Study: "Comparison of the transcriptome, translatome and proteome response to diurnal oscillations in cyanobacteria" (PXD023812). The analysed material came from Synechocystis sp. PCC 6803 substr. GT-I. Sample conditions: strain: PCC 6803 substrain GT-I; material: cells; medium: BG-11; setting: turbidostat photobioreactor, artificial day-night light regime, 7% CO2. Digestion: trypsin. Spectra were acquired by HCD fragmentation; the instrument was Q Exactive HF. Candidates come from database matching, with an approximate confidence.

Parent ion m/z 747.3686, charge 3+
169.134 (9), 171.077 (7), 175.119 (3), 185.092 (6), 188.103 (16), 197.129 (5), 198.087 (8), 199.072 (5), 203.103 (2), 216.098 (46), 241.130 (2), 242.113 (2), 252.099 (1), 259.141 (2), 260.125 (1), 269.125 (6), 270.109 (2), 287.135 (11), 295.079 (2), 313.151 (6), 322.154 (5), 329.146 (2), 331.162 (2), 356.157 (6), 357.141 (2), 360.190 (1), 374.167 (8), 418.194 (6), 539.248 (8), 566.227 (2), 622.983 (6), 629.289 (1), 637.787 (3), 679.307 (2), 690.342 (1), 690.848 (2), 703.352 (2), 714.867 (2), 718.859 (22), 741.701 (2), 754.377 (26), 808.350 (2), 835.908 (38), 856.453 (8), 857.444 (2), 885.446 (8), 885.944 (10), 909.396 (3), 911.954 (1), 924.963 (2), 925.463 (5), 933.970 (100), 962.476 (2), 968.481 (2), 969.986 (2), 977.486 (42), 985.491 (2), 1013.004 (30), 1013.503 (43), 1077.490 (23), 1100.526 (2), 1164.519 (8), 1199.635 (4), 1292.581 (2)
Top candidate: NTASPVYAGSTAESLRGTSAGSR (good)
Formula: C91H150N30O36; Theoretical neutral mass: 2239.0829 Da; Cleavages seen: 9 of 22; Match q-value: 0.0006; Protein: Phycobilisome 32.1 kDa linker polypeptide, phycocyanin-associated, rod 2 (cpcC2, P73204); Residues: 197-219; Residues the ladder does not order: N1-T2, S10-S22
Fragment assignments:
933.970: y19++
216.098: b2
1013.503: y21++ isotope
977.486: y20++
835.908: y17++
1013.004: y21++
754.377: y16++
718.859: y15++
188.103: a2
287.135: b3
885.944: y18++ isotope
169.134: int PV-CO
374.167: b4
198.087: b2-H2O
885.446: y18++
356.157: b4-H2O
185.092: int SP
269.125: b3-H2O
197.129: int PV
925.463: y19-NH3++
199.072: b2-NH3
175.119: y1
968.481: y20-H2O++
690.848: y14++ isotope
924.963: y19-H2O++
270.109: b3-NH3
259.141: a3
242.113: int TAS-H2O
357.141: b4-NH3
690.342: y14++
260.125: int TAS
360.190: int PVY